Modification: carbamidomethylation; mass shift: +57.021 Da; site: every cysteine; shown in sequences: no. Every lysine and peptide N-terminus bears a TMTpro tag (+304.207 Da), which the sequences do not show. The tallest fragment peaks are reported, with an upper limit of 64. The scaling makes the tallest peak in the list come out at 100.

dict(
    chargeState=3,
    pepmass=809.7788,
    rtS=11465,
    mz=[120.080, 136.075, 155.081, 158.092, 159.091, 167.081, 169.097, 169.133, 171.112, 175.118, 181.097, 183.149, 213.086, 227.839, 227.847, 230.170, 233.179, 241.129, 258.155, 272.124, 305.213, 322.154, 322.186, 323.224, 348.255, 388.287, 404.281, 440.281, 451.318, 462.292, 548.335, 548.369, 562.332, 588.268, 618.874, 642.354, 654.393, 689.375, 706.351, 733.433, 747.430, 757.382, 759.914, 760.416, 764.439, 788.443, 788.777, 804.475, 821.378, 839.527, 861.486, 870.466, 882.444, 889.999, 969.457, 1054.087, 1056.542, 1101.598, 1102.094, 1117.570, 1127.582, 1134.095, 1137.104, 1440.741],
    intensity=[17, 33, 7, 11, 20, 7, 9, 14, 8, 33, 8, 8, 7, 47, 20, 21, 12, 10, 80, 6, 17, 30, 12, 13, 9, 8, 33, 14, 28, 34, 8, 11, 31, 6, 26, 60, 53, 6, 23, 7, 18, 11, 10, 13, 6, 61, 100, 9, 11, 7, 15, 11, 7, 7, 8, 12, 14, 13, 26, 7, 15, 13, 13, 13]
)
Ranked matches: {"AKDAELAWIDGVLDM[+15.9949]R": "99%"}
Modifications: oxidation on M15
Chemical formula: C95[13C]14H177N23[15N]4O32S
Precursor mass error: +0.9 ppm
Share of listed intensity explained: 58%
Cleavages seen: 10 of 15
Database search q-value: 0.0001
From protein: Cleavage and polyadenylation specificity factor subunit 2 (CPSF2, Q9P2I0)
Residues: 623-638
Protein's organism: Homo sapiens
Neutral mass: 2426.315 Da
Residues whose order the peaks leave open: A1-D3, A4-E5, V12-D14
Assignments:
175.118 y1
322.154 y2
706.351 y6
821.378 y7
462.292 b3²⁺
562.332 b5²⁺
618.874 b6²⁺
654.393 b7²⁺
747.430 b8²⁺
861.486 b10²⁺
889.999 b11²⁺
158.092 y1-NH3
258.155 y2-CH4SO
642.354 y6-CH4SO
757.382 y7-CH4SO
870.466 y8-CH4SO
1056.542 y9-CH4SO
1127.582 y10-CH4SO
1440.741 y13-CH4SO
348.255 a1
788.443 precursor-CH4SO³⁺
272.124 int. DGV
159.091 imm. W
305.213 intact tag
788.777 precursor-CH4SO³⁺ 13C

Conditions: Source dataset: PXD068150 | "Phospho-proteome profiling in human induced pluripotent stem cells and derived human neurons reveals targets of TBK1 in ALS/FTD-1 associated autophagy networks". This one is from Homo sapiens. The enzyme used for digestion was trypsin. Note that fragmentation was by HCD.